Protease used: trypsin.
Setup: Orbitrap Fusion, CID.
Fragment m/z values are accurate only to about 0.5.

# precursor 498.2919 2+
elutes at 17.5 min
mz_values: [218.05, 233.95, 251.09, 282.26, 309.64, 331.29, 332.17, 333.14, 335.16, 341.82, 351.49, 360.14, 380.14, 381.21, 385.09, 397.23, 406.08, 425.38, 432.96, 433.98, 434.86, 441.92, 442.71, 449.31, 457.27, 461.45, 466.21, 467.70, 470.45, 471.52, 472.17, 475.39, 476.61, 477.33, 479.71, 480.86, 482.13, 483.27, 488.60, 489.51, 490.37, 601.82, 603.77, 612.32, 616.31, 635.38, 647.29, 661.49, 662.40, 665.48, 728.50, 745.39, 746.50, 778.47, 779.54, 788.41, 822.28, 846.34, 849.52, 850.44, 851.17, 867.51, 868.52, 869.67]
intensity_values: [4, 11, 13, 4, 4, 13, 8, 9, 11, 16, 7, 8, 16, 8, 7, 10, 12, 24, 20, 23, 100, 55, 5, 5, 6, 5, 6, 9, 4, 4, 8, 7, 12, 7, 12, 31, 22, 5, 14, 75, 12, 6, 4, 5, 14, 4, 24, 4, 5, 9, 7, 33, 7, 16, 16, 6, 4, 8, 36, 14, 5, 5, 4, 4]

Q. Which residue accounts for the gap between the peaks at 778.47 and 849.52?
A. Difference 71.05, in line with alanine (A) (residue mass 71.04).

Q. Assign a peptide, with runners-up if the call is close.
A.
* LHERELAK 99%

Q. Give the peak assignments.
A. 489.51 p-H2O²⁺; 441.92 y7²⁺; 849.52 b7; 745.39 y6; 647.29 b5-H2O; 425.38 b7²⁺; 778.47 b6; 380.14 b3; 850.44 b7 iso1; 616.31 y5; 331.29 y3; 251.09 b2; 333.14 b5²⁺; 746.50 y6 iso1; 218.05 y2

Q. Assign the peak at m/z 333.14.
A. m/z 333.14 is assigned as b5²⁺, that is, the first 5 residues (LHERE), charge 2+.

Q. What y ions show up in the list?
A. y2, y3, y5, y6 and y7.

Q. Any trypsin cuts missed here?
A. 1 altogether: after R4.

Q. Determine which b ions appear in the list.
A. b2, b3, b5, b6 and b7.